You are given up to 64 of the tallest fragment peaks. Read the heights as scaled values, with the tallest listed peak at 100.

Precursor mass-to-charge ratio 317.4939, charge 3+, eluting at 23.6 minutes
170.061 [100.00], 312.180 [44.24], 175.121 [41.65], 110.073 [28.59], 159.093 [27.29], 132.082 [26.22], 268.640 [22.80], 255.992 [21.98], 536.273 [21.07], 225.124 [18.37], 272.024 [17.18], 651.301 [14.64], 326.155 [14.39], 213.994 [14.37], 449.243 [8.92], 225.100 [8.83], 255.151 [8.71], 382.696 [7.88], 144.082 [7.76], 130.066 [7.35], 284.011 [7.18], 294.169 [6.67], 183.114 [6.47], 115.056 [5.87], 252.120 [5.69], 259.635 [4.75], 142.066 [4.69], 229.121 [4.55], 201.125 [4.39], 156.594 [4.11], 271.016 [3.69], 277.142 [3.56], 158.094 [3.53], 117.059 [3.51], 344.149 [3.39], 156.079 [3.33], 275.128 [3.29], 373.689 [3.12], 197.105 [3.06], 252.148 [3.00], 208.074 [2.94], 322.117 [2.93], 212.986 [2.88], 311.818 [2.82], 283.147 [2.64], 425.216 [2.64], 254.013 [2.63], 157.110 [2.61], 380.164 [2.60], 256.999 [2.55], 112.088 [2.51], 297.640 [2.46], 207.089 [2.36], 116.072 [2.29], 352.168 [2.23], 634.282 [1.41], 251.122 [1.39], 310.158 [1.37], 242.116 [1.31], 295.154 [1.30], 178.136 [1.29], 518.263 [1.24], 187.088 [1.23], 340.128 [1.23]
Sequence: WLDSHHR
Probability correct: 99%
Mods: none | Molecular formula: C42H59N15O11 | Precursor error: +8.4 ppm | Bond coverage: 6 of 6 | Protein's organism: Homo sapiens | Order not shown by the fragments: none
Identified fragments: H immonium at 110.073, R-17 immonium at 112.088, y2^2 at 156.594, y1-18 at 157.110, y1-17 at 158.094, W immonium at 159.093, y1 at 175.121, SH-28 internal at 197.105, LD-28 internal at 201.125, SH-18 internal at 207.089, SH internal at 225.100, y3^2 at 225.124, LD internal at 229.121, y4-18^2 at 259.635, y4^2 at 268.640, HH internal at 275.128, y2-18 at 294.169, y2-17 at 295.154, parent-17^3 at 311.818, y2 at 312.180, DSH-18 internal at 322.117, y5^2 at 326.155, DSH internal at 340.128, y6-18^2 at 373.689, y6^2 at 382.696, y3 at 449.243, y4-18 at 518.263, y4 at 536.273, y5 at 651.301

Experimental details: Sample origin: Homo sapiens. Fragmentation: HCD.